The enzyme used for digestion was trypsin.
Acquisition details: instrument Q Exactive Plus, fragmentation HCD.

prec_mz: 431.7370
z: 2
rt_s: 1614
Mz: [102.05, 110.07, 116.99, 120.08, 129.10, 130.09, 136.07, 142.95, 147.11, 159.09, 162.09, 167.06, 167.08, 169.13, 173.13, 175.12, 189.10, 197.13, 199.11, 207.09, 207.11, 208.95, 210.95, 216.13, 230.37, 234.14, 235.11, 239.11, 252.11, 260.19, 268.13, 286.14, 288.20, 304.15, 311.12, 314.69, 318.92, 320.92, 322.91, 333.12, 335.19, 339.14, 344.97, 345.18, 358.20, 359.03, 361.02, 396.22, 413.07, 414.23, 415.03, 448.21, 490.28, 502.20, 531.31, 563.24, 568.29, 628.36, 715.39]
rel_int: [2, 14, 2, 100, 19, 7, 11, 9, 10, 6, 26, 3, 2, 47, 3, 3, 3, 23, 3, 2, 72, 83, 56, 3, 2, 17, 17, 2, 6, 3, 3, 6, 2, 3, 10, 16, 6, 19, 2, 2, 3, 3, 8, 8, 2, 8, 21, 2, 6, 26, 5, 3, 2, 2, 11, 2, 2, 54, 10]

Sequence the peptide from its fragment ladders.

With a charge of 2+, the precursor at m/z 431.7370 amounts to 861.459 Da as a neutral molecule.

Reading from the C-terminal end, the y series starts at water plus a proton (19.018):
y1 147.11: +128.09 = K
y2 234.14: +87.03 = S
y3 335.19: +101.05 = T
y5 531.31: +196.12 = tentatively P + V, order unknown
y6 628.36: +97.05 = P
y7 715.39: +87.03 = S
Intact peptide (MH+) less the final y ion: 147.08 = F

Partial sequence: FSP<gap 196.12>TSK.

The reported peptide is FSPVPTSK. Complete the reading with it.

Gap 196.12 -> VP (196.121)
Whole peptide: calculated 861.460 Da, measured 861.459.

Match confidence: firm, 99%
Peak annotations:
  120.08 F immonium
  207.11 a2
  628.36 y6
  169.13 internal-PV-CO
  414.23 y4-H2O
  197.13 internal-PV
  129.10 y1-H2O
  235.11 b2
  234.14 y2
  314.69 y6 2+
  531.31 y5
  715.39 y7
  147.11 y1
  130.09 y1-NH3
  286.14 internal-PTS
  335.19 y3
  268.13 internal-PTS-H2O
  199.11 internal-PT
  216.13 y2-H2O
  358.20 y7 2+